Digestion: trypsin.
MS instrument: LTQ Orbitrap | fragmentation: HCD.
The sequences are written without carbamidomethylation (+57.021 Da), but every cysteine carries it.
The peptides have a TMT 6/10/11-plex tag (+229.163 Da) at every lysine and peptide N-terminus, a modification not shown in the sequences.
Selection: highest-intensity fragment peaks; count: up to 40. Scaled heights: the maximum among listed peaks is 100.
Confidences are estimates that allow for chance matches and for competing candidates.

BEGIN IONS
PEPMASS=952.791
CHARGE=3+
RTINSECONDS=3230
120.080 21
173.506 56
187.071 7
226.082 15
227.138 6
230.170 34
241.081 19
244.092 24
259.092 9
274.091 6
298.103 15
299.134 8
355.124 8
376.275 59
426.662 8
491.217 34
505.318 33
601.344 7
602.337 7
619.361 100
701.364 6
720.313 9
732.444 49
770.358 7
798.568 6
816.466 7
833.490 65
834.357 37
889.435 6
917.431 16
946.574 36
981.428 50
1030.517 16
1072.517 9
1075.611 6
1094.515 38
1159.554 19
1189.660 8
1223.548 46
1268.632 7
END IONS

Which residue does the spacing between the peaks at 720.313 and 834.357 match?
The gap amounts to 114.044; the matching residue is asparagine (N) at residue mass 114.043.

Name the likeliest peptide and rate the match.
NM(+15.99)NDNFLEGEEENELTLNEK
Posterior probability: 0.99

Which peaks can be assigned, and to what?
y1 (376.275) | y2 (505.318) | y3 (619.361) | y4 (732.444) | y5 (833.490) | y6 (946.574) | y7 (1075.611) | y8 (1189.660) | b4 (720.313) | b5 (834.357) | b6 (981.428) | b7 (1094.515) | b8 (1223.548) | y3-18 (601.344) | y3-17 (602.337) | y5-17 (816.466) | b5-64 (770.358) | b6-64 (917.431) | b7-64 (1030.517) | b8-64 (1159.554) | internal EG (187.071) | internal EN-18 (226.082) | internal EE-18 (241.081) | internal EN (244.092) | internal EE (259.092) | imm(F) (120.080) | whole tag (230.170)

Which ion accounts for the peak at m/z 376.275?
For m/z 376.275, the assignment is y1: the last residue (K), charge 1+.

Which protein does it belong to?
Secretogranin-1 (CHGB, P05060), residues 541 to 560.

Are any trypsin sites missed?
No.

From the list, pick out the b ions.
b4, b5, b6, b7 and b8.